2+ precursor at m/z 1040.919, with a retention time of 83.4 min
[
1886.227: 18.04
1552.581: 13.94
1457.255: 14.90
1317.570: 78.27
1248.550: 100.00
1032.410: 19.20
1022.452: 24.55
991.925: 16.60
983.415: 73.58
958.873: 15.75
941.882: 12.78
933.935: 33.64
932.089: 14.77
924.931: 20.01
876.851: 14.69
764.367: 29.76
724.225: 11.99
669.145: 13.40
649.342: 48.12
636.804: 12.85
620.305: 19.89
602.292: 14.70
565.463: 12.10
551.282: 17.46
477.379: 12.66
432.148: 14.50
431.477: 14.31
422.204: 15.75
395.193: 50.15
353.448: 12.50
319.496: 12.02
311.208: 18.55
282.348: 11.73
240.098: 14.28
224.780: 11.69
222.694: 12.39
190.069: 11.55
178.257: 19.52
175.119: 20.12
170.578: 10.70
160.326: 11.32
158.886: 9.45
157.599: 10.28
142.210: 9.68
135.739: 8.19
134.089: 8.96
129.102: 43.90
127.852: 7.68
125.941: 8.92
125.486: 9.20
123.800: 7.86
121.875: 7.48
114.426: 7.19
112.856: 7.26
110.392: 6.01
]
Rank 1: QES[+79.9663]LKS[+79.9663]PEEEDQQAFR
Certainty: 0.90
Mods: phosphorylation on S3 and phosphorylation on S6 | Theoretical neutral mass: 2079.8188 Da | Backbone bonds with an ion: 5 of 15 | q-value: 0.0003 | Taxon: Mus musculus | Measured neutral mass: 2079.823 Da
Peak labels:
[
1886.227: 18.04 "n/a"
1552.581: 13.94 "n/a"
1457.255: 14.90 "n/a"
1317.570: 78.27 "y11-H3PO4"
1248.550: 100.00 "y10"
1032.410: 19.20 "precursor-NH3^2"
1022.452: 24.55 "y8"
991.925: 16.60 "precursor-H3PO4^2"
983.415: 73.58 "n/a"
958.873: 15.75 "n/a"
941.882: 12.78 "n/a"
933.935: 33.64 "n/a"
932.089: 14.77 "n/a"
924.931: 20.01 "n/a"
876.851: 14.69 "n/a"
764.367: 29.76 "y6"
724.225: 11.99 "n/a"
669.145: 13.40 "n/a"
649.342: 48.12 "y5"
636.804: 12.85 "n/a"
620.305: 19.89 "n/a"
602.292: 14.70 "n/a"
565.463: 12.10 "n/a"
551.282: 17.46 "n/a"
477.379: 12.66 "n/a"
432.148: 14.50 "n/a"
431.477: 14.31 "n/a"
422.204: 15.75 "n/a"
395.193: 50.15 "n/a"
353.448: 12.50 "n/a"
319.496: 12.02 "n/a"
311.208: 18.55 "n/a"
282.348: 11.73 "n/a"
240.098: 14.28 "b2-H2O"
224.780: 11.69 "n/a"
222.694: 12.39 "n/a"
190.069: 11.55 "n/a"
178.257: 19.52 "n/a"
175.119: 20.12 "y1"
170.578: 10.70 "n/a"
160.326: 11.32 "n/a"
158.886: 9.45 "n/a"
157.599: 10.28 "n/a"
142.210: 9.68 "n/a"
135.739: 8.19 "n/a"
134.089: 8.96 "n/a"
129.102: 43.90 "n/a"
127.852: 7.68 "n/a"
125.941: 8.92 "n/a"
125.486: 9.20 "n/a"
123.800: 7.86 "n/a"
121.875: 7.48 "n/a"
114.426: 7.19 "n/a"
112.856: 7.26 "n/a"
110.392: 6.01 "n/a"
]

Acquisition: The sample was prepared from Mus musculus. Digestion enzyme: trypsin. The peptides were measured on LTQ Orbitrap Elite.